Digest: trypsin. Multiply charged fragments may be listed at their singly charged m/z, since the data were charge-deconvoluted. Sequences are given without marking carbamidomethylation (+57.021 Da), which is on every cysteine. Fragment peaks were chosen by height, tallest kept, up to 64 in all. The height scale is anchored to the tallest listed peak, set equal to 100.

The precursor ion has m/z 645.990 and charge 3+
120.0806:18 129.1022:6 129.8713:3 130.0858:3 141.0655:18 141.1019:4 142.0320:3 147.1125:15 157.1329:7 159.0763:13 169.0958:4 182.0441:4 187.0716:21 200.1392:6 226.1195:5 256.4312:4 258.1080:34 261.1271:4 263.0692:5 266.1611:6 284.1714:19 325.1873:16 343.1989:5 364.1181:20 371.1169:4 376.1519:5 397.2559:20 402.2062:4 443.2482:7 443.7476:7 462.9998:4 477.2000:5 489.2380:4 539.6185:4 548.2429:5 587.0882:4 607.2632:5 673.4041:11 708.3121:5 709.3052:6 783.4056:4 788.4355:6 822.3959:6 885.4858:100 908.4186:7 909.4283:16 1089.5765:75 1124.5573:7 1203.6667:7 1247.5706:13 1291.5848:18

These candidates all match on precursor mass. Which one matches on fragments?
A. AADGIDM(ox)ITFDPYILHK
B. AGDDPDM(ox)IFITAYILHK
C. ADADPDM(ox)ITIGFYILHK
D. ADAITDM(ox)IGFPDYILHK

D. The number of matched b and y ions is 7 for A, 4 for B, 6 for C and 10 for D.

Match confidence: confident, 99%
Assigned peaks: [(885.4858, "y7"), (1089.5765, "y9"), (258.1080, "b3"), (187.0716, "b2"), (397.2559, "y3"), (364.1181, "internal TDM(ox)"), (284.1714, "y2"), (120.0806, "F immonium"), (147.1125, "y1"), (159.0763, "a2"), (673.4041, "y5"), (443.7476, "y7++ 13C"), (443.2482, "y7++"), (129.1022, "y1-H2O"), (788.4355, "y6"), (266.1611, "y2-H2O"), (263.0692, "internal DM(ox)"), (477.2000, "internal ITDM(ox)"), (376.1519, "internal DM(ox)I"), (261.1271, "internal M(ox)I"), (489.2380, "internal PDYI"), (130.0858, "y1-NH3")]